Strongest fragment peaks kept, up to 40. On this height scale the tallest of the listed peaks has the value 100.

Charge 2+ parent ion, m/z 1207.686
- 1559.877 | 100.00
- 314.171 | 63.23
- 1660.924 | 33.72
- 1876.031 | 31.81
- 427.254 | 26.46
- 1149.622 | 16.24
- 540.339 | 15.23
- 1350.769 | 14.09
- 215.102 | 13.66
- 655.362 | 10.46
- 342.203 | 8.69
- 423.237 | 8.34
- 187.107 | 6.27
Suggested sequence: DVVLLDVTPLSLGIETLGGVFTR [90%]
Modified residues: none
Theoretical neutral mass: 2413.3468 Da
Explained intensity: 87%
Measured neutral mass: 2413.357 Da
Peak identities: y15 at 1559.88, b3 at 314.17, y16 at 1660.92, b4 at 427.25, y11 at 1149.62, b5 at 540.34, b2 at 215.10, b6 at 655.36, int(LLD) at 342.20, y3 at 423.24, a2 at 187.11

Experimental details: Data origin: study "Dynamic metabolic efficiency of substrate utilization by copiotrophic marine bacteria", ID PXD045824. Species listed for the study: Alteromonas macleodii and Ruegeria pomeroyi DSS-3. Sample conditions: strain: DSS-3; material: cells; medium: acetate. Digestion protease: trypsin. The spectra were recorded on Orbitrap Fusion.